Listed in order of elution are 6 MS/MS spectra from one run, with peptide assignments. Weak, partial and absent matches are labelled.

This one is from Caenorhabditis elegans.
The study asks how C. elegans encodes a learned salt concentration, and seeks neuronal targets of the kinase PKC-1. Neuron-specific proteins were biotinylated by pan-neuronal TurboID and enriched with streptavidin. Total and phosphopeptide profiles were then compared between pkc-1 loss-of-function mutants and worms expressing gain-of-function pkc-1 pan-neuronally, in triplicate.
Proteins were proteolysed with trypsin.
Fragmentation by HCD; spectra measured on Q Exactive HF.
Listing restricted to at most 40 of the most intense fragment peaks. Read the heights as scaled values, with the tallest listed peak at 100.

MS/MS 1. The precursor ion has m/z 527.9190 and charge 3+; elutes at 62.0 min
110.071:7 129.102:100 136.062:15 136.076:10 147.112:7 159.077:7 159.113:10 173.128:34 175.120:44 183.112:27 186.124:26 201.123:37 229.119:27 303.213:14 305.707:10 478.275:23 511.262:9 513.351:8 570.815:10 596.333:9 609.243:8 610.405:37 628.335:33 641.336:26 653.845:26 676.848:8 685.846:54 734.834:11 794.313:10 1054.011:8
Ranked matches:
#1 LDDSARM[Oxidation]S[Phospho]PPLKR: likely
#2 LDDS[Phospho]ARM[Oxidation]SPPLKR: long shot
From protein: Helicase ssl-1 (ssl-1, Q9NEL2) | Residues: 1019-1031 | Measured neutral mass: 1580.735 Da
Annotation (best match):
110.071 7 unknown
129.102 100 unknown
136.062 15 unknown
136.076 10 unknown
147.112 7 unknown
159.077 7 int. SA
159.113 10 unknown
173.128 34 unknown
175.120 44 y1
183.112 27 unknown
186.124 26 unknown
201.123 37 a2
229.119 27 b2
303.213 14 y2
305.707 10 y5²⁺
478.275 23 unknown
511.262 9 unknown
513.351 8 y4
570.815 10 y10-H3PO4²⁺
596.333 9 unknown
609.243 8 unknown
610.405 37 y5
628.335 33 y11-H3PO4²⁺
641.336 26 unknown
653.845 26 unknown
676.848 8 unknown
685.846 54 y12-H3PO4²⁺
734.834 11 y12²⁺
794.313 10 unknown
1054.011 8 unknown

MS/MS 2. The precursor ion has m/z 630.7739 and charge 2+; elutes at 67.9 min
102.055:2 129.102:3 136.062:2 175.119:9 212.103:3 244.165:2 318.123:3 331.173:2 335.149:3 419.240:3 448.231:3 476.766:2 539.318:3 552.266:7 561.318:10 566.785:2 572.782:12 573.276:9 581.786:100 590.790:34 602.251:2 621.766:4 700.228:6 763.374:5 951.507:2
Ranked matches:
#1 SSRS[Phospho]SDLLC[Carbamidomethyl]R: very likely
#2 S[Phospho]SRSSDLLC[Carbamidomethyl]R: long shot
#3 SS[Phospho]RSSDLLC[Carbamidomethyl]R: long shot
Explained intensity: 63% | From protein: Kinesin-like protein unc-104 (unc-104, P23678) | Residues: 1402-1411 | Measured neutral mass: 1259.533 Da
Annotation (best match):
102.055 2 unknown
129.102 3 unknown
136.062 2 unknown
175.119 9 y1
212.103 3 unknown
244.165 2 unknown
318.123 3 y2-NH3
331.173 2 b3
335.149 3 y2
419.240 3 unknown
448.231 3 y3
476.766 2 unknown
539.318 3 unknown
552.266 7 unknown
561.318 10 y4
566.785 2 unknown
572.782 12 unknown
573.276 9 unknown
581.786 100 precursor-H3PO4²⁺
590.790 34 unknown
602.251 2 b6-H3PO4
621.766 4 precursor-H2O²⁺
700.228 6 b6
763.374 5 y6
951.507 2 unknown

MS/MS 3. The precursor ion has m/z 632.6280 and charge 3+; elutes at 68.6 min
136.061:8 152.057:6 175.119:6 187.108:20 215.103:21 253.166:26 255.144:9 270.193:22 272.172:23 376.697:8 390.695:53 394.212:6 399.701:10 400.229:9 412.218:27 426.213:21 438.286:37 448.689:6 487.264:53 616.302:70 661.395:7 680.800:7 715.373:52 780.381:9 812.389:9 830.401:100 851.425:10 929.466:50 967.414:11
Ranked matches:
#1 IRPASS[Phospho]M[Oxidation]GAVDVESQPR: toss-up
#2 IRPAS[Phospho]SM[Oxidation]GAVDVESQPR: toss-up
From protein: Major facilitator superfamily (MFS) profile domain-containing protein (mct-6, O17328) | Residues: 262-278 | Measured neutral mass: 1894.862 Da
Annotation (best match):
136.061 8 unknown
152.057 6 unknown
175.119 6 y1
187.108 20 int. VD-CO
215.103 21 int. VD
253.166 26 b2-NH3
255.144 9 y2-NH3
270.193 22 b2
272.172 23 y2
376.697 8 unknown
390.695 53 unknown
394.212 6 unknown
399.701 10 b8-H3PO4²⁺
400.229 9 y3
412.218 27 unknown
426.213 21 unknown
438.286 37 b4
448.689 6 b8²⁺
487.264 53 y4
616.302 70 y5
661.395 7 unknown
680.800 7 unknown
715.373 52 y6
780.381 9 unknown
812.389 9 y7-H2O
830.401 100 y7
851.425 10 unknown
929.466 50 y8
967.414 11 b9

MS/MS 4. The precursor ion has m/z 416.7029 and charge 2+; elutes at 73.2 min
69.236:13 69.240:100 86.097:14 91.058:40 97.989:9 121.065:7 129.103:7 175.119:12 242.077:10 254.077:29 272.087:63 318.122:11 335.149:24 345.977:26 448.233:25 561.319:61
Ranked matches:
#1 AESPIC[Carbamidomethyl]R: toss-up
Measured neutral mass: 831.391 Da
Annotation:
69.236 13 unknown
69.240 100 unknown
86.097 14 imm(L/I)
91.058 40 unknown
97.989 9 unknown
121.065 7 unknown
129.103 7 unknown
175.119 12 y1
242.077 10 unknown
254.077 29 unknown
272.087 63 unknown
318.122 11 y2-NH3
335.149 24 y2
345.977 26 unknown
448.233 25 y3
561.319 61 unknown

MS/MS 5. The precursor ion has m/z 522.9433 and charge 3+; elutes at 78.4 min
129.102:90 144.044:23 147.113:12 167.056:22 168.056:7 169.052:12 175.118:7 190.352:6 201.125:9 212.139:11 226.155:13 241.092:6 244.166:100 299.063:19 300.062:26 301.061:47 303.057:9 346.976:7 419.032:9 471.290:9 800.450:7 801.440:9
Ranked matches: no peptide assigned
Measured neutral mass: 1565.808 Da

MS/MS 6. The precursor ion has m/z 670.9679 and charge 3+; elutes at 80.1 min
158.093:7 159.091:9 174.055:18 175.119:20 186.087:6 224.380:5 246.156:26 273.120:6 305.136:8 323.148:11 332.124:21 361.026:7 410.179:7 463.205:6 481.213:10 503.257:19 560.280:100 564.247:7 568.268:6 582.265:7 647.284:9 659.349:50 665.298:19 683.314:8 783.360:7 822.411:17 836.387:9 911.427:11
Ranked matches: no confident match
Measured neutral mass: 2009.882 Da